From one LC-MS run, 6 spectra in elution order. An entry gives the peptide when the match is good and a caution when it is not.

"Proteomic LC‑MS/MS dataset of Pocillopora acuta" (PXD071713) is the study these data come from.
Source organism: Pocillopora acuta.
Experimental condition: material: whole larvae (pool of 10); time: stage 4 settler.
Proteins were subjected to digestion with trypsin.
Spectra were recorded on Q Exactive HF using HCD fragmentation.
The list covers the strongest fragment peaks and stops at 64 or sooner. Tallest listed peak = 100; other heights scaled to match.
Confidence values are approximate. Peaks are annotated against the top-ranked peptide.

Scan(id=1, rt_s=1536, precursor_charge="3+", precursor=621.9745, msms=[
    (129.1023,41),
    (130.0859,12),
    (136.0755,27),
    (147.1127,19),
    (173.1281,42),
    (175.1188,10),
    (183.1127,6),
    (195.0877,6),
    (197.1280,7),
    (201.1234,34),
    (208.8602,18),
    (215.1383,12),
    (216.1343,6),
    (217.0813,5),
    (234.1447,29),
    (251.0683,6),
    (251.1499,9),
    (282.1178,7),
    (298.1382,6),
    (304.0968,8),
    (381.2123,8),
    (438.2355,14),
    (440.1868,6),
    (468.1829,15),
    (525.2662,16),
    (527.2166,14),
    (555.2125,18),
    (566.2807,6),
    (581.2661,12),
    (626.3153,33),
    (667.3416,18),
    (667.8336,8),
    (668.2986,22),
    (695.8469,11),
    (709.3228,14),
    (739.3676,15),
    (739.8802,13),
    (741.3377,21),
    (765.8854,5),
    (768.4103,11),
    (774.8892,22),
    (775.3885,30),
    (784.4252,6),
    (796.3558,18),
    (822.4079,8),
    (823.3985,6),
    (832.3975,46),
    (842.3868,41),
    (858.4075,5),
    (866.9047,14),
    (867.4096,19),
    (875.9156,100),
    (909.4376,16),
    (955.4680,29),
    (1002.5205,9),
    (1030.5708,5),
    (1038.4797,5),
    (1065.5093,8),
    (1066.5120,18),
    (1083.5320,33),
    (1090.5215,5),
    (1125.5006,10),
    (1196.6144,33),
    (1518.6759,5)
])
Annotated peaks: y1 (147.1127), y2 (234.1447), y3 (381.2123), y4 (438.2355), y5 (525.2662), y6 (626.3153), y7 (741.3377), y8 (842.3868), y9 (955.4680), y10 (1083.5320), y11 (1196.6144), y12^2 (667.3416), y13^2 (695.8469), y14^2 (739.3676), y15^2 (774.8892), y16^2 (832.3975), y17^2 (875.9156), b2 (201.1234), b7 (668.2986), b9 (909.4376), y1-18 (129.1023), y1-17 (130.0859), y2-18 (216.1343), y10-18 (1065.5093), y10-17 (1066.5120), y15-18^2 (765.8854), y16-18^2 (823.3985), y17-18^2 (866.9047), y17-17^2 (867.4096), b2-18 (183.1127), b3-18 (298.1382), a2 (173.1281), internal GH (195.0877), internal IT-18 (197.1280), internal IT (215.1383), internal TD (217.0813), internal HL (251.1499), internal SGH (282.1178), y15^2 M+1 (775.3885)
Top hit: LSDASGHLQITDTSGFSK
ID confidence: tentative, 50%
Not ruled out: ISDASGHLQITDTSGFSK - tentative, 50%
The sequence fits with Ile and with Leu.

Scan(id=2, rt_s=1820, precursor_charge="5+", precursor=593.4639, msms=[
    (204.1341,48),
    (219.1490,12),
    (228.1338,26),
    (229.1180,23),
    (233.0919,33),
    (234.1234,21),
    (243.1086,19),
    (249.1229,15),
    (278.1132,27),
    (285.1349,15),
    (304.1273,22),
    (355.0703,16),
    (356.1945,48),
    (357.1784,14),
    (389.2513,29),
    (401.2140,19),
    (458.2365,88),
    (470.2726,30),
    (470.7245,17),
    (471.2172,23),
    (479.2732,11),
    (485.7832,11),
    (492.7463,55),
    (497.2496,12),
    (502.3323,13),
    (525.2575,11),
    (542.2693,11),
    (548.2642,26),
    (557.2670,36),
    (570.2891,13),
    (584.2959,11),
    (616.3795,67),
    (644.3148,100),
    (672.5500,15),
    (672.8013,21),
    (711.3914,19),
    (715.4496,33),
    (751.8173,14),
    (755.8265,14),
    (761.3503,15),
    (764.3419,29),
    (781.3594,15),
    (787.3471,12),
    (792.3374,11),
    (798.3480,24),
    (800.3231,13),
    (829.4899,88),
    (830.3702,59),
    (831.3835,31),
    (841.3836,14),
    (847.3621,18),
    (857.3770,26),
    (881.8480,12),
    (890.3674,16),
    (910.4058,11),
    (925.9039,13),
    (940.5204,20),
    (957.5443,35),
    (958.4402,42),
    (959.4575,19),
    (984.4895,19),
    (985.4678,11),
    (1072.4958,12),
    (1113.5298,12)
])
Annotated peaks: y2 (204.1341), y6 (711.3914), y6^2 (356.1945), y9 (984.4895), y9^2 (492.7463), y10 (1113.5298), y10^2 (557.2670), y15^2 (764.3419), y16^2 (857.3770), y20^3 (761.3503), b2 (278.1132), b14^2 (890.3674), y10-18^2 (548.2642), y15-17^2 (755.8265), b14-17^2 (881.8480), internal FHW (471.2172)
Top hit: YNFEQFHFHWGGNDAEGSEHRVDGK
ID confidence: fairly confident, 90%
PTMs: none | Calculated mass: 2962.2808 Da | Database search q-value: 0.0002

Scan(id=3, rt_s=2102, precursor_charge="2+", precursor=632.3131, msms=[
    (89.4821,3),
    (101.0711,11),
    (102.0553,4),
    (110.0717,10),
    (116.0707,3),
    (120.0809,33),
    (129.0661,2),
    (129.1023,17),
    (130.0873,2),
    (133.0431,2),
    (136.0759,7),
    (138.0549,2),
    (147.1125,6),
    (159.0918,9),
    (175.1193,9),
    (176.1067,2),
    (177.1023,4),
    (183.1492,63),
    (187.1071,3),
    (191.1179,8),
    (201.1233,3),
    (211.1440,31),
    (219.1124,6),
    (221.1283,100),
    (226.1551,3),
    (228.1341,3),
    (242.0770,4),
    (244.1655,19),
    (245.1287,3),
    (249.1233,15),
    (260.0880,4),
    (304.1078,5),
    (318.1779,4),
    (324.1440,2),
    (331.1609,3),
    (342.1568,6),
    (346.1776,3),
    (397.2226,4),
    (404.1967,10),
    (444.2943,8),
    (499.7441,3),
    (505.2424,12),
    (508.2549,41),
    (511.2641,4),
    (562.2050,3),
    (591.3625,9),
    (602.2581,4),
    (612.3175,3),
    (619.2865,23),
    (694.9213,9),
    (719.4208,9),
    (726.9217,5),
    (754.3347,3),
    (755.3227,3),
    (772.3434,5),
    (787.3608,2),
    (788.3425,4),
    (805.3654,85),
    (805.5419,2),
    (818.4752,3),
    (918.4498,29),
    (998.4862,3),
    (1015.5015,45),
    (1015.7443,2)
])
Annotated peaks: y1 (147.1125), y2 (244.1655), y3 (404.1967), y4 (505.2424), y5 (619.2865), y6 (805.3654), y7 (918.4498), y8 (1015.5015), y8^2 (508.2549), b2 (249.1233), b3 (346.1776), y1-18 (129.1023), y1-17 (130.0873), y2-18 (226.1551), y5-17 (602.2581), y6-18 (787.3608), y6-17 (788.3425), y8-17^2 (499.7441), a2 (221.1283), a3 (318.1779), internal PL-28 (183.1492), internal PL (211.1440), internal FP (245.1287), internal PLW (397.2226), internal PLWN (511.2641), internal WNTC(cam) (562.2050), internal PLWNT (612.3175), internal PLWNTC(cam) (772.3434), Imm-F (120.0809), Imm-C(cam) (133.0431), Imm-W (159.0918)
Top hit: TFPLWNTC(cam)PK
ID confidence: confident, 99%
PTMs: carbamidomethylation on C8 | Calculated mass: 1262.6118 Da | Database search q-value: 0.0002

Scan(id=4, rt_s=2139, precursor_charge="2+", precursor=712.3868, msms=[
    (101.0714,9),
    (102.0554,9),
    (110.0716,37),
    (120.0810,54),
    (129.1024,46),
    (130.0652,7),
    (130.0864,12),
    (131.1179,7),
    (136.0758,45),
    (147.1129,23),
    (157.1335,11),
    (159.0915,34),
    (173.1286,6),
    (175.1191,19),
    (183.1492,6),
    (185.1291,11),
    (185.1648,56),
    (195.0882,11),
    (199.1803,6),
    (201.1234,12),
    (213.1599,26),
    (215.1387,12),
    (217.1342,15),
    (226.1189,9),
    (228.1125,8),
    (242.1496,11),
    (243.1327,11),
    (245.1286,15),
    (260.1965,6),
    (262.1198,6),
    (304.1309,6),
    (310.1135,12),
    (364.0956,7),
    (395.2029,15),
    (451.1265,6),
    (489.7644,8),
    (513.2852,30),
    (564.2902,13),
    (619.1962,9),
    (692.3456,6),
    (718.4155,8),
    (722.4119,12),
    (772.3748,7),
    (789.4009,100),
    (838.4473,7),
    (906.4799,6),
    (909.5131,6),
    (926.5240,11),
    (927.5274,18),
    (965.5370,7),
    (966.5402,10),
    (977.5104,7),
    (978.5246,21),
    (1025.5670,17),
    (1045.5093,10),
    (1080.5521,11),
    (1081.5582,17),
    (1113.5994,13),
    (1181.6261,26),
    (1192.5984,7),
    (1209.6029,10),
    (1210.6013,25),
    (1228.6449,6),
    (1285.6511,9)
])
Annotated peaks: y1 (147.1129), y7 (718.4155), y9 (978.5246), y9^2 (489.7644), b2 (185.1291), y1-18 (129.1024), y1-17 (130.0864), a2 (157.1335), Imm-F (120.0810), Imm-Y (136.0758)
Top hit: ALFNPYGSIVNTK
ID confidence: fairly confident, 90%
PTMs: none | Calculated mass: 1422.7507 Da | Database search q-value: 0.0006

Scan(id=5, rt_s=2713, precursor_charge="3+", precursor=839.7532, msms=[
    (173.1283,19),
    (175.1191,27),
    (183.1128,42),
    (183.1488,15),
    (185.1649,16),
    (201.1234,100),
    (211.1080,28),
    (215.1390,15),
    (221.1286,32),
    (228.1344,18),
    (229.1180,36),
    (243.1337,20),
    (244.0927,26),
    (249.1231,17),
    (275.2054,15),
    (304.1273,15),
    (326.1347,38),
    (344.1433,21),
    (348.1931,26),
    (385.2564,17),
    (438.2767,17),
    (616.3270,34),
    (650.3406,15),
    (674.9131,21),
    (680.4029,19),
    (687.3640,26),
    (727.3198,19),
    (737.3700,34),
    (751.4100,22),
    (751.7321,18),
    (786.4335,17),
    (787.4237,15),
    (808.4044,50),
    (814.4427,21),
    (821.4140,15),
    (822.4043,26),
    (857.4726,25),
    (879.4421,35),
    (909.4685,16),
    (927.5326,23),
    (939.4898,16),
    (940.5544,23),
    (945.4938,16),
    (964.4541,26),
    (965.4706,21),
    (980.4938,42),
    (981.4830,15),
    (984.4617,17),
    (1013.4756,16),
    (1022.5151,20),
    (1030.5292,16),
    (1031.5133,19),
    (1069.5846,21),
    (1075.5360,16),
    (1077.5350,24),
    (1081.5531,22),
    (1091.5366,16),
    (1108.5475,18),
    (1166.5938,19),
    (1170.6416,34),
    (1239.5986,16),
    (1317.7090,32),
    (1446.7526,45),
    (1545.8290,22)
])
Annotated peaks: y2 (275.2054), y3 (438.2767), y5 (680.4029), y7 (940.5544), y8 (1069.5846), y9 (1170.6416), y10 (1317.7090), y11 (1446.7526), y12 (1545.8290), y15^2 (909.4685), b2 (229.1180), b3 (344.1433), y10-18^2 (650.3406), y16-17^2 (965.4706), y17-17^2 (1022.5151), b2-18 (211.1080), b3-18 (326.1347), a2 (201.1234)
Top hit: EVDINENGTVEFTEFLEIYKK
ID confidence: confident, 99%
PTMs: none | Calculated mass: 2516.2323 Da | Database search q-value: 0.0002

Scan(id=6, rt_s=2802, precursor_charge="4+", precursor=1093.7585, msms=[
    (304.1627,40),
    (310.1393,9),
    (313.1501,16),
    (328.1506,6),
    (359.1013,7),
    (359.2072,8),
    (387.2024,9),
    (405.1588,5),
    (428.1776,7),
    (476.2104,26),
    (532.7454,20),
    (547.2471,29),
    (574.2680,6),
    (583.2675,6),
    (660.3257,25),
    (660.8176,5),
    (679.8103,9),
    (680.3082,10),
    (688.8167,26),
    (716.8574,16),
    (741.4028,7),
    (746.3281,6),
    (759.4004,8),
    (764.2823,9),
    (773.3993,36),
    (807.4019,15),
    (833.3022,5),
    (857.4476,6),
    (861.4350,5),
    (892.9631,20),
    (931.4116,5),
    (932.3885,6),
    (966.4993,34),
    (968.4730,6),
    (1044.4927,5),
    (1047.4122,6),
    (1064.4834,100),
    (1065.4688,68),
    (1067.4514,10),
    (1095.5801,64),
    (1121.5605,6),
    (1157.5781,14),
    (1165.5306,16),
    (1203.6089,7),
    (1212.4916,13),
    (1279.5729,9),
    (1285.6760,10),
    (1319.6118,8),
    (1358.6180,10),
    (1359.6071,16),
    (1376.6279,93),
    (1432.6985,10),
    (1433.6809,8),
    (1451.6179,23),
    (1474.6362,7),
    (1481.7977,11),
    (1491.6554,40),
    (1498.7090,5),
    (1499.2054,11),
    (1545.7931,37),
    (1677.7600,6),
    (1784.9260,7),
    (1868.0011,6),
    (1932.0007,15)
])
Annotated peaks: y2 (304.1627), y4 (476.2104), y5 (547.2471), y6 (660.3257), y7 (807.4019), y9 (1064.4834), y9^2 (532.7454), y10 (1165.5306), y10^2 (583.2675), y11 (1279.5729), y12 (1376.6279), y12^2 (688.8167), y13 (1491.6554), y13^2 (746.3281), y15 (1677.7600), b8^3 (313.1501), b12 (1319.6118), b13 (1432.6985), b13^2 (716.8574), b14 (1545.7931), b14^2 (773.3993), b16^2 (857.4476), b17 (1784.9260), b17^2 (892.9631), b18 (1932.0007), b18^2 (966.4993), b22^2 (1203.6089), b27^2 (1498.7090), y10-18^2 (574.2680), y12-18 (1358.6180), y12-17 (1359.6071), y12-18^2 (679.8103), y12-17^2 (680.3082), y13-17 (1474.6362), b7-18 (759.4004), b14-64 (1481.7977), b18-64 (1868.0011), b21-17^2 (1121.5605), internal PET-18 (310.1393), internal PET (328.1506), internal PAAF (387.2024), internal PC(cam)F (405.1588), internal DPNT (428.1776), b27^2 M+1 (1499.2054)
Top hit: IM(ox)KPPHGC(cam)PLGDLLPAAFPETFC(cam)ESVDPNTPC(cam)FLAGDER
ID confidence: confident, 99%
PTMs: oxidation on M2, carbamidomethylation on C8, carbamidomethylation on C23 and carbamidomethylation on C32 | Calculated mass: 4371.0109 Da | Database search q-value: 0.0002